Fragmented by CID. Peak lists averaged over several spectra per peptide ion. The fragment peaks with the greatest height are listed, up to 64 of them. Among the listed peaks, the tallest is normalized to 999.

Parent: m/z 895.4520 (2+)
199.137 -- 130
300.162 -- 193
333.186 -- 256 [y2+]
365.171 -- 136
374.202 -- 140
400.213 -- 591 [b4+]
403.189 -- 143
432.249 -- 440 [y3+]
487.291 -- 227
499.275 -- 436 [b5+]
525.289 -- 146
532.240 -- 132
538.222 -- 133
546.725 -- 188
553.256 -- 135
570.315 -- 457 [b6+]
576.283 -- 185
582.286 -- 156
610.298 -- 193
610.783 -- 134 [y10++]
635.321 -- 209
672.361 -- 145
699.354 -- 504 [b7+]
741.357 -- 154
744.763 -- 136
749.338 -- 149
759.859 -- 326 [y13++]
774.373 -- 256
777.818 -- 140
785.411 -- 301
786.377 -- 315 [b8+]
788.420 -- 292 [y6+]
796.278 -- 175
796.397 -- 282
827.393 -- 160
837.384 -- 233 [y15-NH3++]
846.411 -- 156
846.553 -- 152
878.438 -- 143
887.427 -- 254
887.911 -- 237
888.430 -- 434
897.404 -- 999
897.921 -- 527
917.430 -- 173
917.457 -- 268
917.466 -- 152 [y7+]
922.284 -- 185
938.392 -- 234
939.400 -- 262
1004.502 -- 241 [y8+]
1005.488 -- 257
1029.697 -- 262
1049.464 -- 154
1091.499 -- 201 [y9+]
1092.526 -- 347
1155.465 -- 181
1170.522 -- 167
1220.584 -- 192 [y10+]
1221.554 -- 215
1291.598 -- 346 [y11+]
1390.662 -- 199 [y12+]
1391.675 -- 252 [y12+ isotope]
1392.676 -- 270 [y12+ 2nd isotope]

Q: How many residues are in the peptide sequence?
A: Number of residues: 16.

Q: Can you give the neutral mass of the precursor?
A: The m/z less the proton mass (1.00728), all multiplied by 2, is 1788.889 Da.

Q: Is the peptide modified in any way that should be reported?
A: No.

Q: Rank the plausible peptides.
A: VTAQVAESSELNEVWK - very strong, 99%

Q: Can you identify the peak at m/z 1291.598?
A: That's y11+ at m/z 1291.598, in other words the last 11 residues (AESSELNEVWK), charge 1+.